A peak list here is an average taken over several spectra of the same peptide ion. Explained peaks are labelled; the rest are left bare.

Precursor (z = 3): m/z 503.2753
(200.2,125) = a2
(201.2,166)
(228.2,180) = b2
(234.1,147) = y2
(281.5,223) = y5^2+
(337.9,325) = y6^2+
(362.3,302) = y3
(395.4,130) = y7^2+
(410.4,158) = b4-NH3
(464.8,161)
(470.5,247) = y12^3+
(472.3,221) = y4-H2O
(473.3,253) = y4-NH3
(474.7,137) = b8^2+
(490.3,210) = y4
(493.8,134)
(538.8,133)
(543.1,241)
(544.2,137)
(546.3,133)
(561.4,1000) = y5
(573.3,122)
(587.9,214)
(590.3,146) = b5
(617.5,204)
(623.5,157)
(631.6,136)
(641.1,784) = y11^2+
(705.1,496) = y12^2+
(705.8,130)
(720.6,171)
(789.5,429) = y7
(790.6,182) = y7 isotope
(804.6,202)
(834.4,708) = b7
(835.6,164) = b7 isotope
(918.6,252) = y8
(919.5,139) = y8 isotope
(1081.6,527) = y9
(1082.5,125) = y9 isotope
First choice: VKAQYEDIAQKSK
Match confidence: firm

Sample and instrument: Taxon: Escherichia coli. Peptide fragmentation: HCD. Fragment masses are of low resolution, good to about 0.5 m/z.